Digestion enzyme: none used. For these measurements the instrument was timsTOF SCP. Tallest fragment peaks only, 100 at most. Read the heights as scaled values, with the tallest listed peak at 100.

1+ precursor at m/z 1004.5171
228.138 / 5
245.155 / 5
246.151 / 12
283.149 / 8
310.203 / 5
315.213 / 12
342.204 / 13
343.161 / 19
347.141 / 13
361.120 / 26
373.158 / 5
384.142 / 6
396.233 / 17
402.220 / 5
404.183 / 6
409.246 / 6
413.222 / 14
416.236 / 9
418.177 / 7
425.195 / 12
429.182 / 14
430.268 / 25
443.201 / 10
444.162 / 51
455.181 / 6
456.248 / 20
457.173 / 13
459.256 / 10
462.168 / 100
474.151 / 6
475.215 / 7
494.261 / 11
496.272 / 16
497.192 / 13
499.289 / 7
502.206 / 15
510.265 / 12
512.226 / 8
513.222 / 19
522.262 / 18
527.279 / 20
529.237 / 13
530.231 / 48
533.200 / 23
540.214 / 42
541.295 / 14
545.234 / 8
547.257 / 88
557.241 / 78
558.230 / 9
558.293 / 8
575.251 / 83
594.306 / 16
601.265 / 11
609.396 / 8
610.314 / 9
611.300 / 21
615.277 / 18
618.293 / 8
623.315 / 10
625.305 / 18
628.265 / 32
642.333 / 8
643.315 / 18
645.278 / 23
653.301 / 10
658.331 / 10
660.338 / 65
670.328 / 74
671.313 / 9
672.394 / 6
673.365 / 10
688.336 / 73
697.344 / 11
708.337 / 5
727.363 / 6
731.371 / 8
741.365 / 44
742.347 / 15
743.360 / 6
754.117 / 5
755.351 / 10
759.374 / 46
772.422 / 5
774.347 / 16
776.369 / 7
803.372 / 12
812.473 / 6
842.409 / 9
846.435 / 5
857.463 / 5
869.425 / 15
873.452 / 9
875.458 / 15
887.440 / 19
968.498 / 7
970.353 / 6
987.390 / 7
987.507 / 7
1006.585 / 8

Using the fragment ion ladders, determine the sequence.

The precursor is at m/z 1004.5171, its charge is 1+, and its neutral mass is 1003.510 Da.

The b-ion series, read from the N-terminus, with a start of 1.007 (one proton):
b(n) 347.141: +346.134 = a gap that this step does not resolve
b(n) 462.168: +115.027 = D
b(n) 575.251: +113.083 = L/I
b(n) 688.336: +113.085 = L/I
b(n) 759.374: +71.038 = A
b(n) 887.440: +128.066 = Q
Final b -> MH+ less water: 99.07 = V

These steps get as far as (346.134 Da)DLLAQV, leaving the gaps open. Each L may be isoleucine.

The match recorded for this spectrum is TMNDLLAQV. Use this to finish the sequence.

TMN accounts for the 346.134 gap (calc. 346.131).
The peptide's calculated mass is 1003.501 Da.

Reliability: 0.99
Peak assignments: 228.14 -> y2-H2O, 342.20 -> internal DLL, 343.16 -> internal NDL, 347.14 -> b3, 361.12 -> internal MND, 430.27 -> y4, 444.16 -> b4-H2O, 456.25 -> internal NDLL, 462.17 -> b4, 547.26 -> a5, 557.24 -> b5-H2O, 558.23 -> b5-NH3, 575.25 -> b5, 660.34 -> a6, 670.33 -> b6-H2O, 671.31 -> b6-NH3, 688.34 -> b6, 731.37 -> a7, 741.37 -> b7-H2O, 742.35 -> b7-NH3, 743.36 -> b7-NH3 M+1, 759.37 -> b7, 772.42 -> y7, 869.43 -> b8-H2O, 887.44 -> b8